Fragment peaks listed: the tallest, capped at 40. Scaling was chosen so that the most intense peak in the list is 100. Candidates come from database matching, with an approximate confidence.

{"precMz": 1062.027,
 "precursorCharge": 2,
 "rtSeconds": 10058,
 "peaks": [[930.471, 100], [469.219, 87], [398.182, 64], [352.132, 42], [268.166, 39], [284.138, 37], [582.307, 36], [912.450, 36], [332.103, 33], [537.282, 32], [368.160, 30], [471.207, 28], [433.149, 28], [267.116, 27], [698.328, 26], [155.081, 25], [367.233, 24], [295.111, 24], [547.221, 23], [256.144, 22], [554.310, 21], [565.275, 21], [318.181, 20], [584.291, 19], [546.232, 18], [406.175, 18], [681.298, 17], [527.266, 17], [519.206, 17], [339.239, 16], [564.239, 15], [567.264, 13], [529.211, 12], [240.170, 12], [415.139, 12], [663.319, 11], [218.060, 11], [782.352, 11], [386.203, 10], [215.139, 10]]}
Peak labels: 564.24 [y5], 663.32 [y6], 930.47 [y9], 295.11 [b2], 352.13 [b3], 215.14 [y2-H2O], 386.20 [y4-H2O], 546.23 [y5-H2O], 547.22 [y5-NH3], 912.45 [y9-H2O], 267.12 [a2], 268.17 [int LPG], 318.18 [int GFL], 332.10 [int C(+57.02)GN], 367.23 [int PGIV], 368.16 [int YGF], 398.18 [int PWN], 433.15 [int C(+57.02)GNT], 469.22 [int PWNA], 527.27 [int PGIVC(+57.02)], 582.31 [int PWNAL]
Suggested sequence: MYGFLPWNALPGIVC(+57.02)GNTL (prob. 85%)
Calculated mass: 2122.0380 Da
Bond coverage: 5 of 18

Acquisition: The study asks how the proteome of the anoxia-tolerant crucian carp responds to anoxia and reoxygenation. Brain, heart and liver from fish kept in normoxia, five days of anoxia, or five days of anoxia plus one day of reoxygenation (six fish per group) were analysed by label-free proteomics. Tissue lysis, acetone precipitation, reduction and alkylation, trypsin digestion, ZipTip C18 cleanup; nano-LC on a 50 cm PepMap C18 column with a Q Exactive, data-dependent top-10 HCD, label-free quantification. Sample details: organism: Carassius carassius. Digestion: trypsin. Data acquired on Q Exactive.